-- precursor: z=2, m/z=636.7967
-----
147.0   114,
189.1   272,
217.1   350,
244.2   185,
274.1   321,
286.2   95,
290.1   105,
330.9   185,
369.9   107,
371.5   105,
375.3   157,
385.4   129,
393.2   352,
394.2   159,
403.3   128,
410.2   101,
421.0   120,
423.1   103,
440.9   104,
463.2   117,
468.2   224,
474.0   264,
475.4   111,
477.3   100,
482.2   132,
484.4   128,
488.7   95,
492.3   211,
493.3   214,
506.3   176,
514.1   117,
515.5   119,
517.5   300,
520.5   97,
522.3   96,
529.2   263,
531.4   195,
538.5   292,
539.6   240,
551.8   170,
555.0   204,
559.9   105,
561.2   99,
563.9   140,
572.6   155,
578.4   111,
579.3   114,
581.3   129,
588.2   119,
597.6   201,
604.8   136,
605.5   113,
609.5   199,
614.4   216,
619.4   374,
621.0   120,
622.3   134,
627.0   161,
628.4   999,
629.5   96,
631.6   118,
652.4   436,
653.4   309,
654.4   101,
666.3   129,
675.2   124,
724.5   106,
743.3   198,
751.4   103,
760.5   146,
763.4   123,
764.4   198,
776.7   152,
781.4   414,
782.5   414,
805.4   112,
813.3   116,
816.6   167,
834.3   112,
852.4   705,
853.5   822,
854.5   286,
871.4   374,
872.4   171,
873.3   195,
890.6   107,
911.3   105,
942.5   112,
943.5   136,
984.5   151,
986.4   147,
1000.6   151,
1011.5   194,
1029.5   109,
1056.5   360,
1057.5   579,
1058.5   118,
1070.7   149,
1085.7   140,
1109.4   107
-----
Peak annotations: 147.0 -> y1 | 244.2 -> y2 | 468.2 -> y4 | 581.3 -> y5 | 652.4 -> y6 | 781.4 -> y7 | 852.4 -> y8 | 1056.5 -> y10 | 217.1 -> b2 | 274.1 -> b3 | 492.3 -> b5 | 805.4 -> b8 | 942.5 -> b9 | 1029.5 -> b10 | 764.4 -> y7-NH3 | 834.3 -> y8-H2O | 1011.5 -> b10-H2O | 189.1 -> a2 | 393.2 -> a4
Shortlist:
1. TDGFAEAIHSPQ, very strong, 99%
Elemental formula: C55H81N15O20 | Monoisotopic mass: 1271.5782 Da | Cleavages seen: 10 of 11 | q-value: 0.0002 | From protein: Nucleoprotein TPR (TPR, P12270) | Location: 2146-2157 | Taxon: Homo sapiens | Specificity: one end was not made by the enzyme | Order not fixed by the main ion series: T1-D2

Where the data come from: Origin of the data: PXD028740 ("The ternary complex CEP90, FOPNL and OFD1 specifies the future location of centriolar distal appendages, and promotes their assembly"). This one is from Homo sapiens. Sample conditions: strain: HEK293 Flp-In T-REx; material: centrosome-nucleus complexes; extract: streptavidin pull-down (BioID). Digest: trypsin. MS/MS on Orbitrap Fusion, fragmentation by CID. Fragment m/z values are accurate only to about 0.5.